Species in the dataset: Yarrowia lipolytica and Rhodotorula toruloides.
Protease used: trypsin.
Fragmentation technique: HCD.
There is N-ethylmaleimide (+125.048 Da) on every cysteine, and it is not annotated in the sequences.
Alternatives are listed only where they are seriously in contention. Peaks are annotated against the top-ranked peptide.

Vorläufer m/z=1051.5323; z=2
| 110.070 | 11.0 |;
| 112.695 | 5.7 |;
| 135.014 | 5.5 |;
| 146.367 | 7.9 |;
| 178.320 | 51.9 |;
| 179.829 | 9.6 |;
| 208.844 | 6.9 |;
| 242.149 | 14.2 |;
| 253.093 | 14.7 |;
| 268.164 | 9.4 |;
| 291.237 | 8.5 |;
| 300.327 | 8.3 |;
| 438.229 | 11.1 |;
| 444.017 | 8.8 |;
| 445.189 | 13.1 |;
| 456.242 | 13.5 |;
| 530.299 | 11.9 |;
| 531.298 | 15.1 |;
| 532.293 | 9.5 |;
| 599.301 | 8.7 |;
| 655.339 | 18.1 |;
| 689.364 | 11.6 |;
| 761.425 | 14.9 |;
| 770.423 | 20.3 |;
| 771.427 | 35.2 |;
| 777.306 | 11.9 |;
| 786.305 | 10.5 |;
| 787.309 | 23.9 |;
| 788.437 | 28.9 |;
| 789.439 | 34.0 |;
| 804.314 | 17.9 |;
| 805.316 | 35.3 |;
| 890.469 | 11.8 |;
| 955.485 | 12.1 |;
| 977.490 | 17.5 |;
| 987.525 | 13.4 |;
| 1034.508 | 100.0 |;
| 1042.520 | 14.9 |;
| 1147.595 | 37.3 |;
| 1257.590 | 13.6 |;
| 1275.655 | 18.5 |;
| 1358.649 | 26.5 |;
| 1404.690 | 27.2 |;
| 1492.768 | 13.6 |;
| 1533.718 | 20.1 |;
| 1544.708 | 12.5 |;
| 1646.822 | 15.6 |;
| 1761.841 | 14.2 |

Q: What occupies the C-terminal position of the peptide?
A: Arginine, symbol R.

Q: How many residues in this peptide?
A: 20 residues in total.

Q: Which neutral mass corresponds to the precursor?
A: It is 2101.050 Da, since (m/z − 1.00728) × 2 gives that value.

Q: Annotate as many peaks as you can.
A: 761.425 -> y7 | 890.469 -> y8 | 977.490 -> y9 | 1034.508 -> y10 | 1147.595 -> y11 | 1275.655 -> y12 | 1404.690 -> y13 | 1533.718 -> y14 | 1646.822 -> y15 | 1761.841 -> y16 | 242.149 -> b3 | 456.242 -> b5 | 955.485 -> b9 | 438.229 -> b5-H2O | 1042.520 -> precursor-H2O++

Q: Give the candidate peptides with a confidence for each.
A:
- IGAVDLEEQIGSESSAVLER	99%